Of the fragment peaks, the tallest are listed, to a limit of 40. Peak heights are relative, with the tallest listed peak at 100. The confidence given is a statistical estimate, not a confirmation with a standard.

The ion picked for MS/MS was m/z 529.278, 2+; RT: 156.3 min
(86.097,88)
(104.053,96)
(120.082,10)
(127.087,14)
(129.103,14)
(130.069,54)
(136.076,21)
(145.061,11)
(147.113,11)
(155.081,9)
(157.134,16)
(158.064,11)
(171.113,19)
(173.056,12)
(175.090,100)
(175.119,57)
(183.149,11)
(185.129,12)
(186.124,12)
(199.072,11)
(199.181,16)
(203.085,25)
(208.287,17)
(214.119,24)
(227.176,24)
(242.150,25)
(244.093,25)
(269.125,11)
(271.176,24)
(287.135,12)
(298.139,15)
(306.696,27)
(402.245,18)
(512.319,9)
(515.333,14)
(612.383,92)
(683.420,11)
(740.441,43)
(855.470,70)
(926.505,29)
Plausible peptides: {"MADGAPLAGVR": "secure, 99%"}
Chemical formula: C44H76N14O14S
Bond coverage: 8 of 10
From protein: Synaptic vesicle glycoprotein 2A (SV2A, A0ABI8A9E8)
Protein's organism: Felis catus
Peak annotations:
ion	m/z
Imm-L/I	86.097
Imm-M	104.053
internal DG-CO	145.061
internal LA-CO	157.134
internal DG	173.056
a2	175.090
y1	175.119
internal LA	185.129
b2	203.085
internal LAG	242.150
internal ADG	244.093
y6^2	306.696
y4	402.245
y5	515.333
y6	612.383
y7	683.420
y8	740.441
y9	855.470
y10	926.505

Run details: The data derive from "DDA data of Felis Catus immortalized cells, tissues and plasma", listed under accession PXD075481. The sample derives from Felis catus. Proteolysis was carried out with trypsin. Acquisition details: instrument Q Exactive HF, fragmentation HCD.